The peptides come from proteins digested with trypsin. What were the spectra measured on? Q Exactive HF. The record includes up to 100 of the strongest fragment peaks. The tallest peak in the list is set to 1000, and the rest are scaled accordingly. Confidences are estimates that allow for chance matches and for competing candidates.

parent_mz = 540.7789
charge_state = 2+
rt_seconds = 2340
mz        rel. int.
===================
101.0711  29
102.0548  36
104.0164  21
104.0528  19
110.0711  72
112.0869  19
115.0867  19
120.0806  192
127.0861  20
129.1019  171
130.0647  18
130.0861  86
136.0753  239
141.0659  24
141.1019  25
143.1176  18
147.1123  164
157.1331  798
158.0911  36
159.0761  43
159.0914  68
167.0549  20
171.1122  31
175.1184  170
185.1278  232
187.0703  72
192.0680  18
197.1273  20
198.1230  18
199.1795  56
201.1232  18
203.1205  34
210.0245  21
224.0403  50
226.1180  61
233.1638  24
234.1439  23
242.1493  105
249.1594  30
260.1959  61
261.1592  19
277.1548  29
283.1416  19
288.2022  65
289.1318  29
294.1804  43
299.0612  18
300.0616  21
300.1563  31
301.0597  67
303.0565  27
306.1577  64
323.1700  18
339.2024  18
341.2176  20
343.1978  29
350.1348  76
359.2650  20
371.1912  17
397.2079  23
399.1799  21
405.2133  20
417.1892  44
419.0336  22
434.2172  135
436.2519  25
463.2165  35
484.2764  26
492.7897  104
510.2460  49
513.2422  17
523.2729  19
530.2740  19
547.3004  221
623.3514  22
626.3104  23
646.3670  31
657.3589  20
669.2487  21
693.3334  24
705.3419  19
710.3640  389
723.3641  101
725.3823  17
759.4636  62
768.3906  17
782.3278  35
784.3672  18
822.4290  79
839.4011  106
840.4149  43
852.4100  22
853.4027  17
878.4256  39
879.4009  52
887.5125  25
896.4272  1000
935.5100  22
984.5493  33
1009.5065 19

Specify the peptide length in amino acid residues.
A total of 9 residues.

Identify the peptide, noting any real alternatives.
- ALGEYLQMR	very high, 99%

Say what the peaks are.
{"101.0711": "imm Q", "102.0548": "imm E", "104.0528": "imm M", "112.0869": "imm R-NH3", "136.0753": "imm Y", "143.1176": "internal LG-CO", "157.1331": "a2", "158.0911": "y1-NH3", "159.0761": "internal GE-CO", "171.1122": "internal LG", "175.1184": "y1", "185.1278": "b2", "187.0703": "internal GE", "242.1493": "b3", "249.1594": "internal YL-CO", "277.1548": "internal YL", "289.1318": "y2-NH3", "300.1563": "internal LGE", "306.1577": "y2", "343.1978": "a4", "350.1348": "internal GEY", "371.1912": "b4", "405.2133": "internal YLQ", "417.1892": "y3-NH3", "434.2172": "y3", "463.2165": "internal LGEY", "530.2740": "y4-NH3", "547.3004": "y4", "693.3334": "y5-NH3", "710.3640": "y5", "839.4011": "y6", "879.4009": "y7-NH3", "896.4272": "y7", "1009.5065": "y8"}

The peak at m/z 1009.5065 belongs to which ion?
The identity of the m/z 1009.5065 peak is y8: the last 8 residues (LGEYLQMR), charge 1+.

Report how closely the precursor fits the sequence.
The computed m/z is 540.7790; the error is therefore -0.1 ppm.

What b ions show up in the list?
b2, b3 and b4.